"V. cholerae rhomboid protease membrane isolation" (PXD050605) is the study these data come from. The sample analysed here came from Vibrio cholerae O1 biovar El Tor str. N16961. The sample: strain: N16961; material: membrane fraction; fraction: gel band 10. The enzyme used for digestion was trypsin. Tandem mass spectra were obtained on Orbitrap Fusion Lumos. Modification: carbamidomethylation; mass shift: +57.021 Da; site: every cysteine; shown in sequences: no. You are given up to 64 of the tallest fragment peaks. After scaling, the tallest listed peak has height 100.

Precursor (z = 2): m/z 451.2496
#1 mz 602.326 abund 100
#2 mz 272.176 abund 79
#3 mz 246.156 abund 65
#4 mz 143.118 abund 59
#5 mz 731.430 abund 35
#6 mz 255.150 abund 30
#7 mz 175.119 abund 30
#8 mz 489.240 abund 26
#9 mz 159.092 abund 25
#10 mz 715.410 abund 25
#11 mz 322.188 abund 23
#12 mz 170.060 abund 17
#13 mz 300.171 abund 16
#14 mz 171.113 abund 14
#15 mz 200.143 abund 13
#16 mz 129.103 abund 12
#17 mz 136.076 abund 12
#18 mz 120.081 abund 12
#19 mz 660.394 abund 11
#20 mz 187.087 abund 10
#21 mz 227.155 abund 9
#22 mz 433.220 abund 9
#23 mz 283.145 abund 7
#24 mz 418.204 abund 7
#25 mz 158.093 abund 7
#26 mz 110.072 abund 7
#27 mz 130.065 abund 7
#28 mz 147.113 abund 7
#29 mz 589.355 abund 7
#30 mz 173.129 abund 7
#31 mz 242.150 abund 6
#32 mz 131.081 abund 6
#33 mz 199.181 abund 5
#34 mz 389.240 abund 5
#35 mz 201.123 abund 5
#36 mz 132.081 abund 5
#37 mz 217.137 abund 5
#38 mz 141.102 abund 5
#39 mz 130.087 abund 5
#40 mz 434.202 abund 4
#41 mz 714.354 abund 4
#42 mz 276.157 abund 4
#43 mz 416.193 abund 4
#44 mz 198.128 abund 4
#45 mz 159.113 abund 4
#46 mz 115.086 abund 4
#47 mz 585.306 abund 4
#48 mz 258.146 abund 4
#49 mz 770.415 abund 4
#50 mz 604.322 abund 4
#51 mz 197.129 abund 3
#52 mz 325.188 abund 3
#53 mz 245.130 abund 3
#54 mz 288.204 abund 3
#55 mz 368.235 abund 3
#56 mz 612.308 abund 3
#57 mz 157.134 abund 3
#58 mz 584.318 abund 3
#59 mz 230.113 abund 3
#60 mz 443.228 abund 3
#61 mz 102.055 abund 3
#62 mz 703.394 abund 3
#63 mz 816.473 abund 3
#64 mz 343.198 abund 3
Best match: WILAGDAR (99%)
PTMs: none; Precursor error: +3.2 ppm; Explained intensity: 48%; Backbone bonds with an ion: 6 of 7; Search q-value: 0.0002; Protein match: Hydrolase (VC_2041, Q9KQF7); Species: Vibrio cholerae; Neutral mass: 900.485 Da; Residues whose order the peaks leave open: G5-D6
Explained peaks:
y6	602.33
a2	272.18
y2	246.16
y1	175.12
y5	489.24
imm W	159.09
y7	715.41
b2	300.17
y4	418.20
y1-NH3	158.09
internal LAG	242.15
y6-H2O	584.32